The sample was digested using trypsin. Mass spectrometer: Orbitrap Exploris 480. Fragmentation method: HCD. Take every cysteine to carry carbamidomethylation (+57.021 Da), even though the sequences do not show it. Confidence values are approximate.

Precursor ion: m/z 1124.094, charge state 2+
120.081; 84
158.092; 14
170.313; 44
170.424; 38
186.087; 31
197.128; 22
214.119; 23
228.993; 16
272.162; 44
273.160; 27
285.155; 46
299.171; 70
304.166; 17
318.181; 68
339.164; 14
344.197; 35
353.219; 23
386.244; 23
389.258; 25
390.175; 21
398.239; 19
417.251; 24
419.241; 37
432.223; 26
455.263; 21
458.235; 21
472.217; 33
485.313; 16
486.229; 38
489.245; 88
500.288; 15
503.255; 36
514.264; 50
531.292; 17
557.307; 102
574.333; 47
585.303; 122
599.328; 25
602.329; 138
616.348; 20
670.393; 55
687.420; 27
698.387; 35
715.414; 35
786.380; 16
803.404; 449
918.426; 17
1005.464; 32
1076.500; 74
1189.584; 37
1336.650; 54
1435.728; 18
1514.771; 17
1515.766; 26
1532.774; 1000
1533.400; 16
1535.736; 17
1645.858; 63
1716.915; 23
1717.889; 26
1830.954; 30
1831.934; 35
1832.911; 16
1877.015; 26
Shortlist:
  IGFVNAIPVFIASDPTGEFPR (almost certain)
Chemical formula: C106H159N25O29; Theoretical neutral mass: 2246.1736 Da; Matched intensity: 77%; Measured neutral mass: 2246.173 Da; Order not shown by the fragments: I1-F3, P15-E18, F19-R21
Matched peaks:
120.08: F immonium
158.09: y1-NH3
186.09: int NA
197.13: int PV
214.12: int VN
272.16: int IAS
285.16: int VNA
299.17: int NAI
304.17: int GFV
318.18: b3
344.20: int PVF
398.24: int VNAI
417.25: b4
419.24: y3
432.22: int FVNA
514.26: b5-NH3
531.29: b5
574.33: a6
585.30: b6-NH3
602.33: b6
687.42: a7
698.39: b7-NH3
715.41: b7
786.38: y7-NH3
803.40: y7
918.43: y8
1005.46: y9
1076.50: y10
1189.58: y11
1336.65: y12
1435.73: y13
1514.77: y14-H2O
1515.77: y14-H2O iso1
1532.77: y14
1645.86: y15
1830.95: y17